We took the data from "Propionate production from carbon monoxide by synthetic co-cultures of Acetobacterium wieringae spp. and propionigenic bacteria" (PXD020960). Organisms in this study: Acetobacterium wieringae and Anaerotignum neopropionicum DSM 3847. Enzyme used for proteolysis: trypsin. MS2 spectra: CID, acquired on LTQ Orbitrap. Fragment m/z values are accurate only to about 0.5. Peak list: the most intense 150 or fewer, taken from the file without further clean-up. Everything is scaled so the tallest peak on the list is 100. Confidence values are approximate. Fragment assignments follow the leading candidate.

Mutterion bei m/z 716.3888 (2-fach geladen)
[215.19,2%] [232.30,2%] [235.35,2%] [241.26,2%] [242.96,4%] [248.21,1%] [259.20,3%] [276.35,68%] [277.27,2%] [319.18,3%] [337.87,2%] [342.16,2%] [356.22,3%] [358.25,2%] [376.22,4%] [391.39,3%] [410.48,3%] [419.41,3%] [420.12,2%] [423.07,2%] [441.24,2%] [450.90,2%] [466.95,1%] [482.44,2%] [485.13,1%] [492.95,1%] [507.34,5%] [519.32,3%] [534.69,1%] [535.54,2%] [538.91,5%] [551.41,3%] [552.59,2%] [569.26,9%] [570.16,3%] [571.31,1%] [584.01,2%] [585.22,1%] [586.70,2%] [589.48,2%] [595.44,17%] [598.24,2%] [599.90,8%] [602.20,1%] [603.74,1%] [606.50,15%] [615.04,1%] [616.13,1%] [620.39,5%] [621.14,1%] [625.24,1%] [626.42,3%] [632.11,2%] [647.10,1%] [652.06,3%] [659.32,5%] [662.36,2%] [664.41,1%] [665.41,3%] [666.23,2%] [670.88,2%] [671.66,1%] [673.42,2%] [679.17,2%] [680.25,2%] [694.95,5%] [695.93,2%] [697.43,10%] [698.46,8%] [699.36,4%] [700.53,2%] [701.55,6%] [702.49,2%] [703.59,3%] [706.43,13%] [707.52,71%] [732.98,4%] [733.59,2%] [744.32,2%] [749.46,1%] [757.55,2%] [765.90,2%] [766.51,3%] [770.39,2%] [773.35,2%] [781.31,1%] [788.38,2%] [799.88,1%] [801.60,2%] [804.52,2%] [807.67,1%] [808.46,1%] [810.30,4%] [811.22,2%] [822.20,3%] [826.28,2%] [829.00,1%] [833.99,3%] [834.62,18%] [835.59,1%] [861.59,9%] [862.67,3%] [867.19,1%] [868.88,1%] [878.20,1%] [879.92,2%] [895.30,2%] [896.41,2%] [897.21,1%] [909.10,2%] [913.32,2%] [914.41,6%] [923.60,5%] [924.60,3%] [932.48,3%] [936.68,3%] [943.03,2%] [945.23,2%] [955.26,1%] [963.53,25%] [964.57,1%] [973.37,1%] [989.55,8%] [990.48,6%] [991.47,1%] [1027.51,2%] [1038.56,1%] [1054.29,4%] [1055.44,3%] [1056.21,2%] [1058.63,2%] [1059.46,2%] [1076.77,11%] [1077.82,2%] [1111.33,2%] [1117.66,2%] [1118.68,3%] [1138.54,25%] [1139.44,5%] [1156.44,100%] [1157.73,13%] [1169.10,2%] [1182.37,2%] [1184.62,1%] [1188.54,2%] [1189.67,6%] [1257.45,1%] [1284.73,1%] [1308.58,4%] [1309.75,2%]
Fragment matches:
ion	m/z
y2+	276.35
y3+	391.39
y8++	482.44
y9++	538.91
y5-NH3+	589.48
y10++	595.44
y5+	606.50
y11++	652.06
y6-H2O+	701.55
parent-H2O++	707.52
y7+	834.62
y7+ isotope	835.59
y8+	963.53
y8+ isotope	964.57
y9+	1076.77
y9+ isotope	1077.82
Plausible peptides:
1) EILLEDISKDTR | confident, 99%
Modified residues: none | Theoretical neutral mass: 1430.7617 Da | Error: +1.0 ppm | Protein: Ribonuclease Y (rny, A0A1F2PHB9)